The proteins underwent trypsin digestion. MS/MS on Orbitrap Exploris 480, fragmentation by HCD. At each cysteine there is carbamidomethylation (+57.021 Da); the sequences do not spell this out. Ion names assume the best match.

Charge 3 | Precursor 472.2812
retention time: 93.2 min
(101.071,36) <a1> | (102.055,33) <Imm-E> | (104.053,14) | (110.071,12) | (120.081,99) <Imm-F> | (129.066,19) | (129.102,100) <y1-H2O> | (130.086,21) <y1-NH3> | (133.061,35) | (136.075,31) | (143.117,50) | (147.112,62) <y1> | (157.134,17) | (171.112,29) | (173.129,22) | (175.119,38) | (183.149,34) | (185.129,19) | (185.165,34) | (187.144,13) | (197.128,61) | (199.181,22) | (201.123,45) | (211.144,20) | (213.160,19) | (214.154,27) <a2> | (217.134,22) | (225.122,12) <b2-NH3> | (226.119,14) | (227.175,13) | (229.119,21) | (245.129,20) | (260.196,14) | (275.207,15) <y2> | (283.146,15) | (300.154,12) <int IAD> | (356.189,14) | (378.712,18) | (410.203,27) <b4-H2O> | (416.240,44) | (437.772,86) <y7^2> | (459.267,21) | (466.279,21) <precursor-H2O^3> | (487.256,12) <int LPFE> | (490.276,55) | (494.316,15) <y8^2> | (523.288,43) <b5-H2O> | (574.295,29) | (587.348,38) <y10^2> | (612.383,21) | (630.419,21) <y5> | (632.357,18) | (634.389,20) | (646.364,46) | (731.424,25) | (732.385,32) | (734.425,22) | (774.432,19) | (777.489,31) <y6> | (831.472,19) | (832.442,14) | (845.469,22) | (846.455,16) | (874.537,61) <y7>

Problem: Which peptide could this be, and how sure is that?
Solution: QIADLPFELLKK 0.99